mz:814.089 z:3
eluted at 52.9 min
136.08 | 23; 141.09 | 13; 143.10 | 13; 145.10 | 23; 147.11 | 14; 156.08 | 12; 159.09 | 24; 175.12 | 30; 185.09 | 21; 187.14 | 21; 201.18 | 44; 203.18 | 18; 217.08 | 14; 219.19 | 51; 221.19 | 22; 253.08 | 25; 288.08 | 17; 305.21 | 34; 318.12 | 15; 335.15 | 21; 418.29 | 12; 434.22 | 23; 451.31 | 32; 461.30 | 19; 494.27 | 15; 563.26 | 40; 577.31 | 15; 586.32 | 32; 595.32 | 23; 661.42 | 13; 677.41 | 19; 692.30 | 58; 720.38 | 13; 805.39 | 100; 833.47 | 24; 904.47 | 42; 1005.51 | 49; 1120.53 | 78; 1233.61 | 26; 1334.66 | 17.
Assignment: LK[+304.2054]DGDATTTIDTVLEEVC[+57.0215]R
Certainty: 99%
Modified residues: an iTRAQ 8-plex tag on K2 and carbamidomethylation on C18
Elemental formula: C95[13C]7H174N27[15N]O38S
Calculated mass: 2439.2470 Da
Explained intensity: 48%
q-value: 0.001
Fragment annotation: 175.12: y1, 217.08: internal DT, 288.08: internal DGD, 318.12: y2-17, 335.15: y2, 434.22: y3, 494.27: b7-18^2, 563.26: y4, 595.32: b9-18^2, 661.42: b3, 692.30: y5, 720.38: internal K[+304.2054]DGD, 805.39: y6, 833.47: b5, 1120.53: y9, 1233.61: y10, 1334.66: y11

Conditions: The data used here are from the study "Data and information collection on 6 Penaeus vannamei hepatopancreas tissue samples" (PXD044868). Organism of origin: Penaeus vannamei. The sample: material: hepatopancreas; treatment: white spot syndrome virus infection; time: 12 h post infection. Proteins were subjected to digestion with trypsin. Note that the instrument was Q Exactive HF.